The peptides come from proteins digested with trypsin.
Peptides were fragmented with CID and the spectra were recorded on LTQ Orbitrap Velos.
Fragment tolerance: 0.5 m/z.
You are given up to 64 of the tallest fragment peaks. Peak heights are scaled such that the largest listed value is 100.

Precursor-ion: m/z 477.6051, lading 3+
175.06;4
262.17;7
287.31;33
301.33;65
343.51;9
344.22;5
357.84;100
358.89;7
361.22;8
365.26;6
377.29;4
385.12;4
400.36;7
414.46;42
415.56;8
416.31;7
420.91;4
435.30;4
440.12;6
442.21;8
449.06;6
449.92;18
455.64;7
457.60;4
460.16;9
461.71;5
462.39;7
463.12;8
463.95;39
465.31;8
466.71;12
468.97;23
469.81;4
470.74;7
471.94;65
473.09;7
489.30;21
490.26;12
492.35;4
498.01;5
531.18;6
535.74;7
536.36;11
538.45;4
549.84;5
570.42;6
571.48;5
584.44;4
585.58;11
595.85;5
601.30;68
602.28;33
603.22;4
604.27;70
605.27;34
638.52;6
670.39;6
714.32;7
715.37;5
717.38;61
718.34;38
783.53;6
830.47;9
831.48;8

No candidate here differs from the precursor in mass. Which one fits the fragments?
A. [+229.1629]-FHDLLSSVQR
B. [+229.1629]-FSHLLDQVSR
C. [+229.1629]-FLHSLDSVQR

B; [+229.1629]-FSHLLDQVSR.

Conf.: near certain, 99%
Assigned peaks:
175.06 y(1)
262.17 y(2)
301.33 b(3)^2+
344.22 y(3)-NH3
357.84 b(4)^2+
361.22 y(3)
377.29 b(1)
414.46 b(5)^2+
489.30 y(4)
535.74 b(7)^2+
585.58 b(8)^2+
601.30 b(3)
602.28 b(3) isotope
604.27 y(5)
605.27 y(5) isotope
714.32 b(4)
717.38 y(6)
830.47 y(7)